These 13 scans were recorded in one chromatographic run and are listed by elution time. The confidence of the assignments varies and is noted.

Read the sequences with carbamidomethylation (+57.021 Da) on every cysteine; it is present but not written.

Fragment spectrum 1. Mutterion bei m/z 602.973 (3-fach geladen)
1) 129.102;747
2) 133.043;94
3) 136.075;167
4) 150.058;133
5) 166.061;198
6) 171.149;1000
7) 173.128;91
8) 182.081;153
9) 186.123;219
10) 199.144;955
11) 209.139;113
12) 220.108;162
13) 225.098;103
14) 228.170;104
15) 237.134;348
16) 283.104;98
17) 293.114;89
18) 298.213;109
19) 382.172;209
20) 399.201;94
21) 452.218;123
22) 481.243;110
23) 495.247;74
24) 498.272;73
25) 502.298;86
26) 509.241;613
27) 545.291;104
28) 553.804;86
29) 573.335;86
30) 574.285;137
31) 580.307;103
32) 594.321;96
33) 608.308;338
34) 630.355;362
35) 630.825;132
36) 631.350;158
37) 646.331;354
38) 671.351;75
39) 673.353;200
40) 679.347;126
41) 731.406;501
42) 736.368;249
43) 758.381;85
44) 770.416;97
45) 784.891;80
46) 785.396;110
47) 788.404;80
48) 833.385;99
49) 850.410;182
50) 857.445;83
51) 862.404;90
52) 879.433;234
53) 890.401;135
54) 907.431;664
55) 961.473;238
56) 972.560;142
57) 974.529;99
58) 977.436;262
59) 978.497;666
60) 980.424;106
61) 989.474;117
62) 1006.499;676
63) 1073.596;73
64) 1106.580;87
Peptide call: TGTKDAVCSGVTGAANVAK (good, 90%)
Chemical formula: C73H127N23O28S; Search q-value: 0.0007
Annotation:
y1-H2O: 129.102
y8: 731.406
y7: 630.355
y13-H2O(2+): 608.308
b10: 977.436
b7: 673.353
b6: 574.285
y11: 974.529
b8: 833.385
imm(C(cam)): 133.043
y6: 573.335
y5: 502.298

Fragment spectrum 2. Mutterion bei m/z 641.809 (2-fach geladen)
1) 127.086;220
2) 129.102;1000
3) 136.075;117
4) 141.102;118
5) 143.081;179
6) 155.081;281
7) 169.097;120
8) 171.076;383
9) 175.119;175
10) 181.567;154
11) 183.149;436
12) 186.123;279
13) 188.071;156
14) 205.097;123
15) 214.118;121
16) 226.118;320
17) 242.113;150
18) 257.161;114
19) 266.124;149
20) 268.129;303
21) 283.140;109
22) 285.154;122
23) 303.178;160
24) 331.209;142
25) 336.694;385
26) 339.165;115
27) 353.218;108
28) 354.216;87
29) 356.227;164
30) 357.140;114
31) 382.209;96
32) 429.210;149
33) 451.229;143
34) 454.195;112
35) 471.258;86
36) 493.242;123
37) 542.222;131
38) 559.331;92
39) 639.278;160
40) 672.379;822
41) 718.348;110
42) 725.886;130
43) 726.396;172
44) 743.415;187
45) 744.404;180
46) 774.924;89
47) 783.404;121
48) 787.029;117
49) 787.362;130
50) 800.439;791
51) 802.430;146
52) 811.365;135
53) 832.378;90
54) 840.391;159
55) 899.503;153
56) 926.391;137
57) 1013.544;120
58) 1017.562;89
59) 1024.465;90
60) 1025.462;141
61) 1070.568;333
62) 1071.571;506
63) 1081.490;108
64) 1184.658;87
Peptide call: AGKVDYKADEW with an M+1 precursor (fair, 70%)
Annotation:
b7-H2O: 744.404
b4: 356.227
y8: 1025.462
y7: 926.391
y6: 811.365
y1: 205.097
imm(Y): 136.075
b3: 257.161
b5: 471.258

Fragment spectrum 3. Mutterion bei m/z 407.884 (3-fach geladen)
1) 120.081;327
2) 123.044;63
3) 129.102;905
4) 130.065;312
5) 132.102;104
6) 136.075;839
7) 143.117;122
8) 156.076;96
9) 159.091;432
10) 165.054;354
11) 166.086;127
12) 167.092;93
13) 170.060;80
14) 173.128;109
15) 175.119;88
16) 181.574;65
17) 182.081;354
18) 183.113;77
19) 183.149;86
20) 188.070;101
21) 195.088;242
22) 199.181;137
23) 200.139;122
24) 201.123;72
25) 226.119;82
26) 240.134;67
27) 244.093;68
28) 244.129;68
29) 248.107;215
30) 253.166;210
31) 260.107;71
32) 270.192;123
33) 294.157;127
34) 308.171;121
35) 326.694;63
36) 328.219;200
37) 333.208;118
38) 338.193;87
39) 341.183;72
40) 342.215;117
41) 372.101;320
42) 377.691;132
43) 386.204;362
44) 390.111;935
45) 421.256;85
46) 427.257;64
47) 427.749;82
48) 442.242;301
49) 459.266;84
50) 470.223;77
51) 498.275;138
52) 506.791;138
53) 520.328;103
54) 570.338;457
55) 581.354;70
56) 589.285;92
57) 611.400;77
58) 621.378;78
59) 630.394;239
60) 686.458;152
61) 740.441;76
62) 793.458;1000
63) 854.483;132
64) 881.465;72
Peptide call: IRKVNENWY (good, 95%)
Chemical formula: C56H84N16O15; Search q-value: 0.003
Annotation:
imm(Y): 136.075
imm(W): 159.091
y1: 182.081
b2-NH3: 253.166
b7: 854.483
b2: 270.192
b7(2+): 427.749
b5: 611.400
b6: 740.441

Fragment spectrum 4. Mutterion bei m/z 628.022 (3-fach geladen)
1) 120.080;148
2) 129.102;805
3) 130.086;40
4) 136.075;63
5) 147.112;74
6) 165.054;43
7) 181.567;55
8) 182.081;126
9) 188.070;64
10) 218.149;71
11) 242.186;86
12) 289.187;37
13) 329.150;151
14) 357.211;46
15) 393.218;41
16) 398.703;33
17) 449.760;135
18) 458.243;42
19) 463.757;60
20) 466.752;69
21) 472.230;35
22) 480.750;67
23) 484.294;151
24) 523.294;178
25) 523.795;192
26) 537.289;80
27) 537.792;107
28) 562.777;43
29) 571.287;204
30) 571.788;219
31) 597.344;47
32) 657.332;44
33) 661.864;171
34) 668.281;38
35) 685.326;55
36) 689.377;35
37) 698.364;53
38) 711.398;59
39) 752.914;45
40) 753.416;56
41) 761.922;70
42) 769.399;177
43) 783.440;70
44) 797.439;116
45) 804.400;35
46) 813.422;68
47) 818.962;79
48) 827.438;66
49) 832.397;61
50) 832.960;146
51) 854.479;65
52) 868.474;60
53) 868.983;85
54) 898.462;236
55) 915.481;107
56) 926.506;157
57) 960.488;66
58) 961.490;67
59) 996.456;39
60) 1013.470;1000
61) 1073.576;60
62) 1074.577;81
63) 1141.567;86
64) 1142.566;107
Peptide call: RRTGVIGVQPEEVTAAAK (good, 90%)
Chemical formula: C80H140N26O26; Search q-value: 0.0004
Annotation:
y1-H2O: 129.102
y9-NH3: 898.462
b12(2+): 661.864
b9(2+): 484.294
b16(2+): 832.960
b15(2+): 797.439
y9: 915.481
b17(2+) 13C: 868.983
y1: 147.112
y2: 218.149
b14(2+): 761.922
y17-H2O(2+): 854.479
b17(2+): 868.474
b13(2+): 711.398
b14-NH3(2+): 753.416
b11(2+): 597.344
b14-H2O(2+): 752.914
y9(2+): 458.243
y1-NH3: 130.086
y3: 289.187
y7: 689.377

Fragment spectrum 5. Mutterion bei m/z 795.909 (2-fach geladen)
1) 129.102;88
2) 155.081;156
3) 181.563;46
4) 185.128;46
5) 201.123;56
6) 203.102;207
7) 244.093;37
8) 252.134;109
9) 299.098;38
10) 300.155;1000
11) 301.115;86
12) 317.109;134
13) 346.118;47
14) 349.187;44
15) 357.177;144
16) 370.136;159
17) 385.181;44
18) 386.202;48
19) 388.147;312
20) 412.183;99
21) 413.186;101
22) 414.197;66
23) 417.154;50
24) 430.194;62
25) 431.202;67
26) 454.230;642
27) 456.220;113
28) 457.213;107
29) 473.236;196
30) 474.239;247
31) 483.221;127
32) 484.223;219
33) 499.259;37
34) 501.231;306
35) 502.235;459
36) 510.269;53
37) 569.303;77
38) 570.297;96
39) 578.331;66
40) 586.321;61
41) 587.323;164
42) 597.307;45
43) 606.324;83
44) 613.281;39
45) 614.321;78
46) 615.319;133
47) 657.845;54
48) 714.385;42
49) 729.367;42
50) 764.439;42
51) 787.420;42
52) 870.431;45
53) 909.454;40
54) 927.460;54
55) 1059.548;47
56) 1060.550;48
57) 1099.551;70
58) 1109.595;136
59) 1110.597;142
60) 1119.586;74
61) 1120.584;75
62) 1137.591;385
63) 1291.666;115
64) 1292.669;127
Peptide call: TKSTGGPPGSGPLPGPPS (good, 90%)
Chemical formula: C69H111N19O24; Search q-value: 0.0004
Annotation:
y3: 300.155
y5: 454.230
b13: 1137.591
y2: 203.102
y4: 357.177
a13 13C: 1110.597
a13: 1109.595
b15 13C: 1292.669
b15: 1291.666
int(GPP): 252.134
b13(2+): 569.303
b13-H2O 13C: 1120.584
b13-H2O: 1119.586
b11: 927.460
y12 13C: 1060.550
y12: 1059.548
b10: 870.431
int(PGPP): 349.187

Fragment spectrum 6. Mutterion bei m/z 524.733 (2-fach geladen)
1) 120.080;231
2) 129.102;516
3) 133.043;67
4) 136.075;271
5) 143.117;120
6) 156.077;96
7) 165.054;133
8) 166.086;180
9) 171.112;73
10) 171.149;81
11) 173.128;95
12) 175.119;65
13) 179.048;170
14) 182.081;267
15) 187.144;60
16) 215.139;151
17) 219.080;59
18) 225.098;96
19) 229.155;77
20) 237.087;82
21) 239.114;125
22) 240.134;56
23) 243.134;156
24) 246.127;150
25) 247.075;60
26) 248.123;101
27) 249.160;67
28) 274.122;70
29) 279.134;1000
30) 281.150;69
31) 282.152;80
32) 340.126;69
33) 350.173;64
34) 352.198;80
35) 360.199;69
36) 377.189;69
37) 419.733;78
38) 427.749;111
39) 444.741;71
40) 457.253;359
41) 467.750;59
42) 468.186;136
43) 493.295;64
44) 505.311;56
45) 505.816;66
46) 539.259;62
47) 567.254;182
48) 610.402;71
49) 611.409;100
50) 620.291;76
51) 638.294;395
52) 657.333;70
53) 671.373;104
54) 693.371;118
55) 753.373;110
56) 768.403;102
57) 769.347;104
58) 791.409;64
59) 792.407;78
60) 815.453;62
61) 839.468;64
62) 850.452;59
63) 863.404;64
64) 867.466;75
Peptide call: SHDQVAMPY with an M+1 precursor (firm, 99%)
Chemical formula: C45H66N12O15S; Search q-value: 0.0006
Annotation:
y2: 279.134
b6: 638.294
imm(Y): 136.075
y1: 182.081
b5: 567.254
b4: 468.186
b2: 225.098
b6-H2O: 620.291
b3: 340.126
a5: 539.259

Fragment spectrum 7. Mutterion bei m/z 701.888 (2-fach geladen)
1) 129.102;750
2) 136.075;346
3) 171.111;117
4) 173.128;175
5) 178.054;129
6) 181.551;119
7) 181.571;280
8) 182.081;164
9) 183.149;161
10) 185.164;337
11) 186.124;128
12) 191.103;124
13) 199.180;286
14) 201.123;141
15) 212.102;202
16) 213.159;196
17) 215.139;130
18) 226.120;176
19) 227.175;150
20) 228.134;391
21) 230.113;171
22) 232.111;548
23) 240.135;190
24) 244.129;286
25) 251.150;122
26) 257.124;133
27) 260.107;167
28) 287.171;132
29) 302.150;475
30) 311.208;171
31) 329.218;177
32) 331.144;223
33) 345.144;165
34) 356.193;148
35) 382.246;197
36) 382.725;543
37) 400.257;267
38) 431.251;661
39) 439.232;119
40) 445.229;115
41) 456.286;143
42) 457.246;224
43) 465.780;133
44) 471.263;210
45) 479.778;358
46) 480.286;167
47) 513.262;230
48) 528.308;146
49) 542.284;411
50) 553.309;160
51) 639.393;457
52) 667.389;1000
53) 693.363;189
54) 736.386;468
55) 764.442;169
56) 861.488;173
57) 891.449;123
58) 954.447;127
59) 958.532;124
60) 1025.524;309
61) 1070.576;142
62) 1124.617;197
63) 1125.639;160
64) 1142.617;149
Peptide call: SVQRPVPPPPSLE (firm, 99%)
Chemical formula: C63H103N17O19; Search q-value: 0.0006
Annotation:
b6: 667.389
b8(2+): 431.251
b7(2+): 382.725
y7: 736.386
a6: 639.393
y5: 542.284
b9(2+): 479.778
b4: 471.263
b11-H2O: 1124.617
b8: 861.488
b7: 764.442
b11: 1142.617
b10(2+): 528.308
a3: 287.171
b9: 958.532
y4: 445.229

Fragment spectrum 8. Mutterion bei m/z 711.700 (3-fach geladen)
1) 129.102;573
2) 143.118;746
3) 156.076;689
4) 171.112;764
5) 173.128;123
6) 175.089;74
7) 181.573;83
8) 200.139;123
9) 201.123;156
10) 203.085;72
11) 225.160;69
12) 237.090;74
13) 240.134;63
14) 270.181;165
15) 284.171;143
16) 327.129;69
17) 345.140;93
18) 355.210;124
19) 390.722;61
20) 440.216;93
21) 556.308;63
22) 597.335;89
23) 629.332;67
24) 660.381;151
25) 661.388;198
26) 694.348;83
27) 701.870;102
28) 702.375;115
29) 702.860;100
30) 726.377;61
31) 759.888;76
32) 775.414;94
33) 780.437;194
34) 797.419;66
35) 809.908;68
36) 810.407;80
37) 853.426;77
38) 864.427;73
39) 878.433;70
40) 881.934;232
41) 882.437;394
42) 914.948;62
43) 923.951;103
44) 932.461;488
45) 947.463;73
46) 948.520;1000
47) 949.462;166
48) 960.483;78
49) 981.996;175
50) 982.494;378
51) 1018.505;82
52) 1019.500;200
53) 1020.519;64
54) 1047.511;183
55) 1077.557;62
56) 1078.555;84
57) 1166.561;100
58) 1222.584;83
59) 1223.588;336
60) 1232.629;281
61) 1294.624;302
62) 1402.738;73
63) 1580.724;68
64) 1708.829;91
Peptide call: AVVTGSTDGIGKSYAEELAKH (firm, 99%)
Chemical formula: C92H149N25O33; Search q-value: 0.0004
Annotation:
b2: 171.112
a2: 143.118
y1: 156.076
y18(2+): 932.461
y17(2+) 13C: 882.437
y19(2+) 13C: 982.494
y11: 1232.629
y17(2+): 881.934
y9: 1047.511
y19(2+): 981.996
b3: 270.181
int(VT): 201.123
y2: 284.171
y3: 355.210
int(VT-CO): 173.128
int(AK): 200.139
y13(2+) 13C: 702.375
y18-NH3(2+): 923.951
y13(2+): 701.870
y5: 597.335
y15(2+) 13C: 810.407
y8: 960.483
y16(2+): 853.426
y13: 1402.738
y15(2+): 809.908
y7: 797.419
y6: 726.377

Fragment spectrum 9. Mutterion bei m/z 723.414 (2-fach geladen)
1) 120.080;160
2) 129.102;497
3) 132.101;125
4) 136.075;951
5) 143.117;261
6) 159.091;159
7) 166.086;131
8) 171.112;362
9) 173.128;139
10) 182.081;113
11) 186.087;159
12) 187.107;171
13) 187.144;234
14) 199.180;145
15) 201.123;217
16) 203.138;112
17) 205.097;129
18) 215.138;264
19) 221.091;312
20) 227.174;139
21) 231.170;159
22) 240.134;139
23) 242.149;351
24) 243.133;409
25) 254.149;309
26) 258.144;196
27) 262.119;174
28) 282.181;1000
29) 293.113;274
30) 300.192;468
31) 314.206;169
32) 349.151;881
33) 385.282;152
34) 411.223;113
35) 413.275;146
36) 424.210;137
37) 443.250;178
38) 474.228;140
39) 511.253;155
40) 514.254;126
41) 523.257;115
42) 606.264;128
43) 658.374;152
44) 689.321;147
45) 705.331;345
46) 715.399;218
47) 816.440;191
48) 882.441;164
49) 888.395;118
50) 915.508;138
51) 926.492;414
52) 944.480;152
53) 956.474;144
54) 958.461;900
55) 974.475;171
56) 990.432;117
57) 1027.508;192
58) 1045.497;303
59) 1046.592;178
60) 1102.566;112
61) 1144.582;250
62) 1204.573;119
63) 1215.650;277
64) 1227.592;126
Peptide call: GTIQTGVDTTKIVL (fair, 65%)
Annotation:
b3-H2O: 254.149
b12: 1215.650
b10: 974.475
y2: 231.170
y1: 132.101
b11: 1102.566

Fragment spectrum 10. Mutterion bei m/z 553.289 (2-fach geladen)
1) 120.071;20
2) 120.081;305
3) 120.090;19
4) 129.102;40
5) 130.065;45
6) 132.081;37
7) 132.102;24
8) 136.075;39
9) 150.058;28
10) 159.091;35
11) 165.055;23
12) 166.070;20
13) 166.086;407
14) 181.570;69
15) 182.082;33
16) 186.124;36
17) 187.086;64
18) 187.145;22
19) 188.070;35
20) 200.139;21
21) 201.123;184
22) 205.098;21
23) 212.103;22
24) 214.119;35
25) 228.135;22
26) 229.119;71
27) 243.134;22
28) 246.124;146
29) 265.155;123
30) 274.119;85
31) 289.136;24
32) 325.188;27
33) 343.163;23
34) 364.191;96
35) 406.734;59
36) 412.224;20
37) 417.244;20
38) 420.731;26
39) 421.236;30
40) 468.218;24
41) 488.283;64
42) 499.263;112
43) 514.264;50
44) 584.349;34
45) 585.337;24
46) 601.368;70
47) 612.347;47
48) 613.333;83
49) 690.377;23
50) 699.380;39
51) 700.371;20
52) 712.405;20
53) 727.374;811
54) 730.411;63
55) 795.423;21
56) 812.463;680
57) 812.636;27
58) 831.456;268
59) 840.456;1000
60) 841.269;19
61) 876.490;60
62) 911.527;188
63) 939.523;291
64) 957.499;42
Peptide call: SWTELAREL with an M+1 precursor (good, 90%)
Chemical formula: C49H77N13O16; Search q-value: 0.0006
Annotation:
y7: 831.456
a2: 246.124
b2: 274.119
y5: 601.368
y4: 488.283
y6: 730.411
imm(W): 159.091
y1: 132.102
y2-H2O: 243.134
y6-H2O: 712.405
y3: 417.244

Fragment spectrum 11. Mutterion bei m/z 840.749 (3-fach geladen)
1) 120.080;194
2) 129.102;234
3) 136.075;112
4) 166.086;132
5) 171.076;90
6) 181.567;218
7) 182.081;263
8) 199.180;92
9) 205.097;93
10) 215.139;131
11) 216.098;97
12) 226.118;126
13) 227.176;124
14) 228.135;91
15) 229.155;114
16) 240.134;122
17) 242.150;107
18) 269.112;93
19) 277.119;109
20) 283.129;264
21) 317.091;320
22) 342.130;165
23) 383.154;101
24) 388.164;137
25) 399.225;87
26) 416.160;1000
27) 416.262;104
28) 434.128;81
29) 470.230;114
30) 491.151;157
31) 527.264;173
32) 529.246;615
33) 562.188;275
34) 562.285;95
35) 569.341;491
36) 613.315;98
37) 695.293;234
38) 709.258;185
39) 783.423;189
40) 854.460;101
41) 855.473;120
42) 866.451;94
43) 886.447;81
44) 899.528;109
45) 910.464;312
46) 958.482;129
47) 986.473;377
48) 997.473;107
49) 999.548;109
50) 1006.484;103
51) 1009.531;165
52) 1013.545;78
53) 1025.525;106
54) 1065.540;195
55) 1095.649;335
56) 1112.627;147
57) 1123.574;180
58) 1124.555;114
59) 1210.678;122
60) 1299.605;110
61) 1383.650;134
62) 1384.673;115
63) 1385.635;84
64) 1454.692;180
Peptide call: ARLLDPEDVNMEAPDEKSIITY with an M+1 precursor (good, 90%)
Chemical formula: C109H175N27O39S; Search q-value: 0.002
Annotation:
b5: 569.341
b8: 910.464
y2: 283.129
y1: 182.081
y9: 1065.540
b13: 1454.692
b10: 1123.574
b9: 1009.531
int(DPE): 342.130
b12: 1383.650
imm(Y): 136.075
b18-NH3(2+): 997.473
b10(2+): 562.285

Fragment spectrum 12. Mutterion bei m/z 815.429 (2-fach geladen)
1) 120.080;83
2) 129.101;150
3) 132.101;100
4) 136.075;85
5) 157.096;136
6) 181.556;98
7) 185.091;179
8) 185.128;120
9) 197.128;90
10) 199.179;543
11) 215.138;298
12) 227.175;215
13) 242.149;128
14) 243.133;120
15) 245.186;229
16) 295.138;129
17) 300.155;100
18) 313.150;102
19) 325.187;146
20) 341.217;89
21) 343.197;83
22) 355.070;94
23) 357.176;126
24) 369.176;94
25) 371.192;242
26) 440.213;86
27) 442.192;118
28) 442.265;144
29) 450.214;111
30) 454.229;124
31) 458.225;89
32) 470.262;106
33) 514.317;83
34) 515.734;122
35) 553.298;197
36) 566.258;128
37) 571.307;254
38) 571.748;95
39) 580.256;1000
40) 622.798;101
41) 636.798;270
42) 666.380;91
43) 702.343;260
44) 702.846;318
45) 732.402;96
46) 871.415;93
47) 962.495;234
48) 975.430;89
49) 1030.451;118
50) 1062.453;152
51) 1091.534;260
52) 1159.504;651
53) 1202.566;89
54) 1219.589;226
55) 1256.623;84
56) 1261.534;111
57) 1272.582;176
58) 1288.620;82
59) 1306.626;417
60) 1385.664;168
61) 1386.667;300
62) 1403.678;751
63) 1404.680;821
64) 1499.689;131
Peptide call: LLPSQETERAMEIL (firm, 99%)
Chemical formula: C70H120N18O24S; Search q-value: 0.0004
Annotation:
y12 13C: 1404.680
y12: 1403.678
a2: 199.179
y11: 1306.626
y12(2+) 13C: 702.846
y12(2+): 702.343
y9: 1091.534
y8: 962.495
y2: 245.186
y10: 1219.589
b2: 227.175
b12: 1385.664
int(PSQ-H2O): 295.138
int(PSQE): 442.192
int(PSQ): 313.150
y1: 132.101
y6: 732.402
y10-NH3: 1202.566
b11: 1256.623
y11-H2O: 1288.620

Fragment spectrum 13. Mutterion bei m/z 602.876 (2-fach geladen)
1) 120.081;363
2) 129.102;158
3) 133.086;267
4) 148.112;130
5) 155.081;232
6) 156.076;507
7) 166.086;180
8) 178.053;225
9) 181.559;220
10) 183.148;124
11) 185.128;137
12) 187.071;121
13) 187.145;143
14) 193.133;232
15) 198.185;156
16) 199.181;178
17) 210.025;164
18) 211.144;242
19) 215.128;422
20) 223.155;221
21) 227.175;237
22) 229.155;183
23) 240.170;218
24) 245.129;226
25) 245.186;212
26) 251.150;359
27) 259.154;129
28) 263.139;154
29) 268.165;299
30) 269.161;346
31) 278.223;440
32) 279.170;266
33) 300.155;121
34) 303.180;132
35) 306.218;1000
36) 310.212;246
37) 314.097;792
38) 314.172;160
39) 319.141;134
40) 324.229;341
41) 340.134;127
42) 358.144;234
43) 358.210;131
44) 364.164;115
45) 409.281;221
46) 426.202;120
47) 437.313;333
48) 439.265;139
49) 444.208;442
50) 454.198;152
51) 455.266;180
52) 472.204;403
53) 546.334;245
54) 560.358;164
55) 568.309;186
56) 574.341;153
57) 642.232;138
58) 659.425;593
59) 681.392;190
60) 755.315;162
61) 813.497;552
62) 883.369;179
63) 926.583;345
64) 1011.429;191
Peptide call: HIPVLVPGIIF (firm, 99%)
Chemical formula: C61H97N13O12; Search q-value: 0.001
Annotation:
b6: 659.425
b8: 813.497
imm(F): 120.081
b2: 251.150
b9: 926.583
int(PGI): 268.165
y2: 279.170
int(IPV): 310.212
y5: 546.334
int(PVLV): 409.281
a2: 223.155
y1: 166.086
b5: 560.358

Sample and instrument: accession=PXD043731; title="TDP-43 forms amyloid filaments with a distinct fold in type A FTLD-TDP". Sample species: Homo sapiens. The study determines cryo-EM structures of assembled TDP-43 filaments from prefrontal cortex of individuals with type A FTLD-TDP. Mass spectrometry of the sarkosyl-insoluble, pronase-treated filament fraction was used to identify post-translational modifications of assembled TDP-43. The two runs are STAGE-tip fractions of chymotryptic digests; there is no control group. Proteins were proteolysed with chymotrypsin. Mass spectrometer Orbitrap Eclipse, fragmentation HCD.